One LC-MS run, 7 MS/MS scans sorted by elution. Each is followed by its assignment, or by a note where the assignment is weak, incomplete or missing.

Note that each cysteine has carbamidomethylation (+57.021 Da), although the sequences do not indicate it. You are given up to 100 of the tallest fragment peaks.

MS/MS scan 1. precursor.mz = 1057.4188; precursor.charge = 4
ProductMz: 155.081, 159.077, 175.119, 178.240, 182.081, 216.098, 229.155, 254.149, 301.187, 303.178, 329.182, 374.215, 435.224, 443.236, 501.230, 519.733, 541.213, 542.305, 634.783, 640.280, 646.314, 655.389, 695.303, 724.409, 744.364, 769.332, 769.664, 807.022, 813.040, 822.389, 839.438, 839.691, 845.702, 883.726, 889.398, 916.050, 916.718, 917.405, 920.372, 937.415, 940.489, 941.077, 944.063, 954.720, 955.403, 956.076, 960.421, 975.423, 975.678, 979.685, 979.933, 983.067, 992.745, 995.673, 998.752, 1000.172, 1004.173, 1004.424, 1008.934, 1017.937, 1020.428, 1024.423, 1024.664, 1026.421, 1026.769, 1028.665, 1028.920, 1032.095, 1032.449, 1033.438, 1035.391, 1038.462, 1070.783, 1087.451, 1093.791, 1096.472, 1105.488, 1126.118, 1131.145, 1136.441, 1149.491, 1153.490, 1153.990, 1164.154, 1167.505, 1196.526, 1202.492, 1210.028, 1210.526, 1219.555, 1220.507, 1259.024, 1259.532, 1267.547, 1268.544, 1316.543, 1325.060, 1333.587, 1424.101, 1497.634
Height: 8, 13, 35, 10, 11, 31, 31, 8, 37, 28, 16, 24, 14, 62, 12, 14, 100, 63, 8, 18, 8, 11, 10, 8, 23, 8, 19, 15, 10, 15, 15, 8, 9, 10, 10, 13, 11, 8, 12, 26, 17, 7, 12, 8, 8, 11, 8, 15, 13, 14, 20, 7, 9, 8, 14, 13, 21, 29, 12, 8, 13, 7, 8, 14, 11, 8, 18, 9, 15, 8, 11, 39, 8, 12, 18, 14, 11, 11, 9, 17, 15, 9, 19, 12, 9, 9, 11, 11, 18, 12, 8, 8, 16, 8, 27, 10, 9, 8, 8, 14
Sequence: TGGIGDSRPPS(+79.97)FHPHAGGGS(+79.97)QENLDNDTETDS(+79.97)LVS(+79.97)AQR 85% or TGGIGDS(+79.97)RPPSFHPHAGGGS(+79.97)QENLDNDTETDS(+79.97)LVS(+79.97)AQR 5%
Positional isomers that this scan does not fully resolve.
Calculated monoisotopic mass: 4225.6454 Da | Cleavages seen: 16 of 37 | Species: Homo sapiens
Interpreted peaks (first sequence): 159.077 [b2]; 175.119 [y1]; 216.098 [b3]; 301.187 [a4]; 303.178 [y2]; 329.182 [b4]; 374.215 [y3]; 443.236 [y4-H3PO4]; 501.230 [b6]; 519.733 [y9-H3PO4²⁺]; 541.213 [y4]; 542.305 [y5-H3PO4]; 634.783 [y11-H3PO4²⁺]; 640.280 [y5]; 646.314 [b13-H3PO4²⁺]; 655.389 [y6-H3PO4]; 695.303 [b13²⁺]; 744.364 [b8]; 822.389 [y7-H3PO4]; 839.691 [b24³⁺]; 920.372 [y7]; 937.415 [y8-H3PO4]; 1035.391 [y8]; 1038.462 [y9-H3PO4]; 1087.451 [b11-H2O]; 1096.472 [b22-H3PO4²⁺]; 1136.441 [y9]; 1153.490 [b23-H3PO4²⁺]; 1153.990 [b23-H3PO4²⁺ isotope]; 1167.505 [y10-H3PO4]; 1210.028 [b24-H3PO4²⁺]; 1210.526 [b24-H3PO4²⁺ isotope]; 1259.024 [b24²⁺]; 1259.532 [b24²⁺ isotope]; 1267.547 [b25-H3PO4²⁺]; 1268.544 [y11-H3PO4]; 1316.543 [b25²⁺]; 1497.634 [y13-H3PO4]

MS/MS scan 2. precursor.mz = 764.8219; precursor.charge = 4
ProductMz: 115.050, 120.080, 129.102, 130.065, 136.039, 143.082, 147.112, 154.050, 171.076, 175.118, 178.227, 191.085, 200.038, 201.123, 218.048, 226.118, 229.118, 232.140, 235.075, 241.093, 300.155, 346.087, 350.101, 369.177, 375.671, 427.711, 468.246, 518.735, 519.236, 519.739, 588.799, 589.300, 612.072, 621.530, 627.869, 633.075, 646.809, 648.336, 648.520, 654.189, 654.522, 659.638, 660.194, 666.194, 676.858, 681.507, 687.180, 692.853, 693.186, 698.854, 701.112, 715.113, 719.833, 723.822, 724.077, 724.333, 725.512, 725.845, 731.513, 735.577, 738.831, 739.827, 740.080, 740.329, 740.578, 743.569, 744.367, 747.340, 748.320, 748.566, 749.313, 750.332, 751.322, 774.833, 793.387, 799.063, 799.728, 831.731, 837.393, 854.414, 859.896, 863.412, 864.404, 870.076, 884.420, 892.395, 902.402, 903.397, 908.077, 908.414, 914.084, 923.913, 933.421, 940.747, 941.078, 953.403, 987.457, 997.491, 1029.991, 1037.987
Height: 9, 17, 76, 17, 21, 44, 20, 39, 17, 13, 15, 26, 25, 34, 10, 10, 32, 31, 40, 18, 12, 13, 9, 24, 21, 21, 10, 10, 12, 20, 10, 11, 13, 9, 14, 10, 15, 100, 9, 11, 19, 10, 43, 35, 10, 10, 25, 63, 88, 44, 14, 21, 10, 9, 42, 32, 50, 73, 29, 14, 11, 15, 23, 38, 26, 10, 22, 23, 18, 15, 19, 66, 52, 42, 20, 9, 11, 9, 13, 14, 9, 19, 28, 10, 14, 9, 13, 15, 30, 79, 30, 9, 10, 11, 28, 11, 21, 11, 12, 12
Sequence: SM(+15.99)DDDFGVVKEEIS(+79.97)DDN(+0.98)AKLPCFNGR at M+1 35% or SM(+15.99)DDDFGVVKEEIS(+79.97)DDNAKLPCFN(+0.98)GR at M+1 25%
Interpreted peaks (first sequence): 120.080 [immonium F]; 171.076 [b2-CH4SO]; 175.118 [y1]; 232.140 [y2]; 235.075 [b2]; 350.101 [b3]; 375.671 [y6²⁺]; 589.300 [y10²⁺]; 646.809 [y11²⁺]; 738.831 [y13-H3PO4²⁺]; 740.080 [precursor-H3PO4⁴⁺]; 740.329 [precursor-H3PO4⁴⁺ isotope]; 740.578 [precursor-H3PO4⁴⁺ 2nd isotope]; 750.332 [y6]; 859.896 [y15-H3PO4²⁺]; 863.412 [y7]; 941.078 [y24³⁺]; 1037.987 [y18-H3PO4²⁺]

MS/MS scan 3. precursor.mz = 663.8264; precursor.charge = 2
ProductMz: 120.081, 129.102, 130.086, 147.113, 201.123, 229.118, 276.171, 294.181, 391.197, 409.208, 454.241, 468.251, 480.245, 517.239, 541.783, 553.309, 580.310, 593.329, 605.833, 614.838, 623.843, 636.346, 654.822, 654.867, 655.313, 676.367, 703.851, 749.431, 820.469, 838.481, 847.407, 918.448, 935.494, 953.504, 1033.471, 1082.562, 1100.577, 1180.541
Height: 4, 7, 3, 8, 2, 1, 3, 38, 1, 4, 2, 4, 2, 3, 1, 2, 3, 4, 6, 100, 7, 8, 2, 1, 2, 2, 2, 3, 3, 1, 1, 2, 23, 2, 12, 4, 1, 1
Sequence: PAERVT(+79.97)LADFK 99%
Calculated monoisotopic mass: 1325.6381 Da | Cleavages seen: 7 of 10 | Species: Homo sapiens
Interpreted peaks: 120.081 [immonium F]; 129.102 [y1-H2O]; 130.086 [y1-NH3]; 147.113 [y1]; 276.171 [y2-H2O]; 294.181 [y2]; 391.197 [y3-H2O]; 409.208 [y3]; 454.241 [b4]; 468.251 [b9-H3PO4²⁺]; 480.245 [y4]; 517.239 [b9²⁺]; 541.783 [b10-H3PO4²⁺]; 553.309 [b5]; 593.329 [y5]; 614.838 [precursor-H3PO4²⁺]; 636.346 [b6-H3PO4]; 654.822 [precursor-H2O²⁺]; 655.313 [precursor-NH3²⁺]; 676.367 [y6-H3PO4]; 749.431 [b7-H3PO4]; 820.469 [b8-H3PO4]; 847.407 [b7]; 918.448 [b8]; 935.494 [b9-H3PO4]; 1033.471 [b9]; 1082.562 [b10-H3PO4]; 1180.541 [b10]

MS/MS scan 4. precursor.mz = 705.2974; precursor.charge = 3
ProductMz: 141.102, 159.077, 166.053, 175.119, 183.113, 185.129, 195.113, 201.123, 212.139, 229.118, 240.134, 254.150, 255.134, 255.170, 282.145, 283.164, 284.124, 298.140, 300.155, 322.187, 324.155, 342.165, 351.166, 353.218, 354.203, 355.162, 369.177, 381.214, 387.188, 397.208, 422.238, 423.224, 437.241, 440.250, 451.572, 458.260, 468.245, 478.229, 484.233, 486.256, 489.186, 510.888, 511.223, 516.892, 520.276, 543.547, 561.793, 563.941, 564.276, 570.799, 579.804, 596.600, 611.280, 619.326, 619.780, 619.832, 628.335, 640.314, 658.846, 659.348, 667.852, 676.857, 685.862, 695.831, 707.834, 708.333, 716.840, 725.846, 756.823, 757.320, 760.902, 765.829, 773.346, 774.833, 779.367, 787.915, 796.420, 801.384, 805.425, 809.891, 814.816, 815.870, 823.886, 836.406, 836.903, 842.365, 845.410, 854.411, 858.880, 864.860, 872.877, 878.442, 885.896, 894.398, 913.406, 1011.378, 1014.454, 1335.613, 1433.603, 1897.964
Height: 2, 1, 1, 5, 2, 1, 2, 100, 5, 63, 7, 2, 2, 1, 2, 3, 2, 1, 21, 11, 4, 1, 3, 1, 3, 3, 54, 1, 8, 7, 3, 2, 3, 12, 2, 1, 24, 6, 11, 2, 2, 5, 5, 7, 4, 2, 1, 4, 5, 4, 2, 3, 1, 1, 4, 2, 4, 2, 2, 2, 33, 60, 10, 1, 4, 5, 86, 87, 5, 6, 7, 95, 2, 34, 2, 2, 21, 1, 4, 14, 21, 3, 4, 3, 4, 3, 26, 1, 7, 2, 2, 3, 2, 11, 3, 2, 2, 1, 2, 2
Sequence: DLASVPPELT(+79.97)AS(+79.97)RQS(+79.97)FR 15% or DLAS(+79.97)VPPELTAS(+79.97)RQS(+79.97)FR 15%
Positional isomers that this scan does not fully resolve.
Interpreted peaks (first sequence): 159.077 [int AS]; 175.119 [y1]; 185.129 [int LA]; 195.113 [int PP]; 201.123 [a2]; 229.118 [b2]; 282.145 [b3-H2O]; 300.155 [b3]; 322.187 [y2]; 324.155 [int PPE]; 369.177 [b4-H2O]; 381.214 [int SVPP]; 387.188 [b4]; 423.224 [int VPPE]; 437.241 [int PPEL]; 458.260 [a5]; 468.245 [b5-H2O]; 486.256 [b5]; 489.186 [y3]; 765.829 [y12-H3PO4²⁺]; 773.346 [y5]; 814.816 [y12²⁺]; 842.365 [y6-H3PO4]; 858.880 [y14-H3PO4²⁺]; 894.398 [y15-H3PO4²⁺]; 913.406 [y7-H3PO4]; 1011.378 [y7]; 1433.603 [y11-H3PO4]

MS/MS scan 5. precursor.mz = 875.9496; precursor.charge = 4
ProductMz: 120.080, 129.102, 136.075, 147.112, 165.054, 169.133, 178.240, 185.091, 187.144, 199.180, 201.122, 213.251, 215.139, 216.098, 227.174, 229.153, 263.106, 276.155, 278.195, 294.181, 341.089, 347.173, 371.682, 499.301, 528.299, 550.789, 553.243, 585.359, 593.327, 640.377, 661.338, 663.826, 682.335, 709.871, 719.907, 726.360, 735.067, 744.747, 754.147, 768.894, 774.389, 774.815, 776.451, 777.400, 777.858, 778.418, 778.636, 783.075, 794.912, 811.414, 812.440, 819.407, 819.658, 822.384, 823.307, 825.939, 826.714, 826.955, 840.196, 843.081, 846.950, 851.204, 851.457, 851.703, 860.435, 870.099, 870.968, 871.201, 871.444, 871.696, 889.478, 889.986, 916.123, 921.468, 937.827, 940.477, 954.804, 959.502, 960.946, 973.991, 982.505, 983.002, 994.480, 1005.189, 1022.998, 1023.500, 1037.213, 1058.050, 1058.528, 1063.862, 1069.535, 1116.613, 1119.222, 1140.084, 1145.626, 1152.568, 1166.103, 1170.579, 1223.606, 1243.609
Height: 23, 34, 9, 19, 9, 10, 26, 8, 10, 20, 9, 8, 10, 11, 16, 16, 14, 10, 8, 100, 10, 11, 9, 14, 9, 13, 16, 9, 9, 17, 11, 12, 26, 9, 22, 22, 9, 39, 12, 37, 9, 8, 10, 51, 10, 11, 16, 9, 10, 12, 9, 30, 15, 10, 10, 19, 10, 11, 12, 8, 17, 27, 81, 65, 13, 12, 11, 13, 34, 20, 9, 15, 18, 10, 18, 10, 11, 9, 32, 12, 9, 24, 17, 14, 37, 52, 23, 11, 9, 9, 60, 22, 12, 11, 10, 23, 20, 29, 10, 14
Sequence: IIYHLDGQETPY(+79.97)LVKLPLPAERVT(+79.97)LADFK at M+1 90%
Calculated monoisotopic mass: 3498.7605 Da | Cleavages seen: 12 of 28 | Species: Homo sapiens
Interpreted peaks: 120.080 [immonium F]; 129.102 [y1-H2O]; 136.075 [immonium Y]; 147.112 [y1]; 199.180 [a2]; 227.174 [b2]; 294.181 [y2]; 553.243 [int PY(+79.97)LV]; 593.327 [y5]; 640.377 [b5]; 663.826 [y11²⁺]; 719.907 [y13-H3PO4²⁺]; 768.894 [y13²⁺]; 776.451 [y14-H3PO4²⁺]; 777.400 [y19³⁺]; 812.440 [b7]; 851.204 [precursor-H3PO4⁴⁺]; 851.457 [precursor-H3PO4⁴⁺ isotope]; 851.703 [precursor-H3PO4⁴⁺ 2nd isotope]; 871.201 [precursor-H2O⁴⁺]; 871.444 [precursor-NH3⁴⁺]; 871.696 [precursor-NH3⁴⁺ isotope]; 889.478 [y15²⁺]; 889.986 [y15²⁺ isotope]; 940.477 [b8]; 973.991 [b16-NH3²⁺]; 982.505 [b16²⁺]; 983.002 [b16²⁺ isotope]; 1069.535 [b9]; 1116.613 [y19-H3PO4²⁺]; 1152.568 [b10-H2O]; 1170.579 [b10]

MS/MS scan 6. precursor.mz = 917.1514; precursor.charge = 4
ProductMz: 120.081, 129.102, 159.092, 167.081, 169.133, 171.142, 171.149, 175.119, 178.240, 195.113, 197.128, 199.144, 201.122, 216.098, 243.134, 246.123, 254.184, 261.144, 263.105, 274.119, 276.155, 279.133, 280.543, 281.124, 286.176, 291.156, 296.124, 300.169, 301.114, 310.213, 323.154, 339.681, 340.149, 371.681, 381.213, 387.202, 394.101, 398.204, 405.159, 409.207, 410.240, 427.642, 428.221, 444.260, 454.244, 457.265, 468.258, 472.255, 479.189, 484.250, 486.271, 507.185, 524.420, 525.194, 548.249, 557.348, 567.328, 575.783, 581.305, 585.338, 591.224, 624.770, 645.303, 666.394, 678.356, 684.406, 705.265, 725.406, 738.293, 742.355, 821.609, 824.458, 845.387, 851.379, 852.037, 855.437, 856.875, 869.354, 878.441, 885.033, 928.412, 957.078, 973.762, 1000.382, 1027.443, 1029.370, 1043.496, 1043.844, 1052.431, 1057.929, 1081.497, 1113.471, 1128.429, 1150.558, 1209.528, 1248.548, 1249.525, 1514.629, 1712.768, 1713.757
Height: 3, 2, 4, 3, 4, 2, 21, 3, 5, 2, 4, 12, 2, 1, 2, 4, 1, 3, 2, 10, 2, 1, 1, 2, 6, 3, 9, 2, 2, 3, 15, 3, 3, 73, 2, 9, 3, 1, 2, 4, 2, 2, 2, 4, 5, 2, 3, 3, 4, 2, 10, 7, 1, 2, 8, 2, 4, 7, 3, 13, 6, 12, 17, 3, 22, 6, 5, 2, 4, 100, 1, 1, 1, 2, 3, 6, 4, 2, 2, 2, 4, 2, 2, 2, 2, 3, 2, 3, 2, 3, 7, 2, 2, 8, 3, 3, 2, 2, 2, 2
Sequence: VVSWLVSAEGS(+79.97)HPDPAPFCADNPS(+79.97)ELPPPM(+15.99)ER at M+1 50% or VVSWLVS(+79.97)AEGSHPDPAPFCADNPS(+79.97)ELPPPM(+15.99)ER at M+1 30%
Positional isomers that this scan does not fully resolve.
Species: Homo sapiens
Interpreted peaks (first sequence): 120.081 [immonium F]; 159.092 [immonium W]; 171.149 [a2]; 175.119 [y1]; 195.113 [int PP]; 199.144 [b2]; 243.134 [int EL]; 246.123 [int SW-CO]; 274.119 [int SW]; 286.176 [b3]; 291.156 [y5-CH4SO²⁺]; 300.169 [int WL]; 301.114 [int ADN]; 323.154 [y5²⁺]; 339.681 [y6-CH4SO²⁺]; 371.681 [y6²⁺]; 387.202 [int SWL]; 394.101 [int PS(+79.97)E]; 405.159 [int PFC]; 428.221 [y7²⁺]; 444.260 [a4]; 454.244 [b4-H2O]; 472.255 [b4]; 484.250 [y4-CH4SO]; 486.271 [int VSWL]; 507.185 [int PS(+79.97)EL]; 548.249 [y4]; 557.348 [a5]; 567.328 [b5-H2O]; 575.783 [y10-H3PO4²⁺]; 581.305 [y5-CH4SO]; 585.338 [b5]; 591.224 [int PFCAD]; 624.770 [y10²⁺]; 645.303 [y5]; 666.394 [b6-H2O]; 678.356 [y6-CH4SO]; 684.406 [b6]; 705.265 [int PFCADN]; 742.355 [y6]; 824.458 [b8-H2O]; 855.437 [y7]; 1052.431 [y18-NH3²⁺]; 1150.558 [y10-H3PO4]; 1712.768 [b16]; 1713.757 [b16 isotope]

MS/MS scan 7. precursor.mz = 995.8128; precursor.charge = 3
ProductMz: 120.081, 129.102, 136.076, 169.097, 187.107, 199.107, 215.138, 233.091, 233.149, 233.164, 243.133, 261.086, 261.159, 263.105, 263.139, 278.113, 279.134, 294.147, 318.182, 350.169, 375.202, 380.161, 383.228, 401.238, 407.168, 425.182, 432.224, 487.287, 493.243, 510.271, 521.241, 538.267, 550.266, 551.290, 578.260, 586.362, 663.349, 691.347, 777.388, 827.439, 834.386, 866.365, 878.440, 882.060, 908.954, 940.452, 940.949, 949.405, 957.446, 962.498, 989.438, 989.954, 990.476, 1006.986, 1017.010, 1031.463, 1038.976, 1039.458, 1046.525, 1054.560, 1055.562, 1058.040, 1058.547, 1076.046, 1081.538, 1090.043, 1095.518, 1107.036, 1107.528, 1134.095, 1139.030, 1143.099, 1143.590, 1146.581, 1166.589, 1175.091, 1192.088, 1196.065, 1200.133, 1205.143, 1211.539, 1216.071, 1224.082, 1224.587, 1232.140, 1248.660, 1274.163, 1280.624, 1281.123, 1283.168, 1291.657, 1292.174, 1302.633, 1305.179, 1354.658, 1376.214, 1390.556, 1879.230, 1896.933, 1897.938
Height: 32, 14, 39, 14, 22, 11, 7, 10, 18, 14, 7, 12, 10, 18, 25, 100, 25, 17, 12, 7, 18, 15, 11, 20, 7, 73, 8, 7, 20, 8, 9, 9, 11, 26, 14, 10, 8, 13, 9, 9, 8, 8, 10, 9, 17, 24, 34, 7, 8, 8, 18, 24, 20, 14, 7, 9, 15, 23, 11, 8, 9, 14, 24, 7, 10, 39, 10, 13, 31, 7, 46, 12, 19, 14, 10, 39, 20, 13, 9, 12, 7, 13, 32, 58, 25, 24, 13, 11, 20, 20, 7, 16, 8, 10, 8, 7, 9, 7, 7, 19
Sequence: YNFLGISIVGQS(+79.97)NERGDGGIYIGSIM(+15.99)K at M+1 90%
Calculated monoisotopic mass: 2983.4151 Da | Cleavages seen: 11 of 26
Interpreted peaks: 120.081 [immonium F]; 129.102 [y1-H2O]; 136.076 [immonium Y]; 261.086 [b2-NH3]; 278.113 [b2]; 294.147 [y2]; 318.182 [int FLG]; 375.202 [int NFL]; 407.168 [b3-H2O]; 425.182 [b3]; 432.224 [int NFLG]; 487.287 [y5-CH4SO]; 510.271 [a4]; 521.241 [b4-NH3]; 538.267 [b4]; 551.290 [y5]; 578.260 [b5-NH3]; 691.347 [b6-NH3]; 777.388 [b7-H2O]; 827.439 [y7]; 940.452 [y18-H3PO4²⁺]; 940.949 [y18-H3PO4²⁺ isotope]; 957.446 [y18-CH4SO²⁺]; 989.438 [y18²⁺]; 1038.976 [y19²⁺]; 1046.525 [y20-H3PO4²⁺]; 1054.560 [y10]; 1055.562 [y10 isotope]; 1090.043 [y21-H3PO4²⁺]; 1095.518 [y20²⁺]; 1107.036 [y21-CH4SO²⁺]; 1139.030 [y21²⁺]; 1146.581 [y22-H3PO4²⁺]; 1175.091 [y23-H3PO4²⁺]; 1192.088 [y23-CH4SO²⁺]; 1224.082 [y23²⁺]; 1224.587 [y23²⁺ isotope]; 1280.624 [y24²⁺]; 1281.123 [y24²⁺ isotope]; 1305.179 [y25-H3PO4²⁺]

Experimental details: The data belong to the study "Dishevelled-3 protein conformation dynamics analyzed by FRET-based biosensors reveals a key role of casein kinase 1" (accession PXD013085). The sample was obtained from Homo sapiens. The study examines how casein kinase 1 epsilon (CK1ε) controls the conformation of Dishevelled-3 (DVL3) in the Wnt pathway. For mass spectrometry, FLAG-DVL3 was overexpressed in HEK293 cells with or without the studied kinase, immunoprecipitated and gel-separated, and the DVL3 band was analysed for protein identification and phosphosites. FLAG-DVL3 immunoprecipitation from HEK293, SDS-PAGE band excision, trypsin then chymotrypsin digestion; 1/10 analysed directly, rest TiO2 phosphopeptide-enriched; nanoLC C18 65 min gradient, Orbitrap Elite or Fusion Lumos, DDA HCD. Recorded for this sample: strain: HEK293; material: immunoprecipitated FLAG-DVL3 gel band from cells; genotype: FLAG-DVL3 overexpression; extract: TiO2 phosphopeptide enrichment; method: nanoLC-MS/MS DDA HCD, 65 min gradient. Protein digestion was performed with trypsin. Precursor fragmentation: HCD.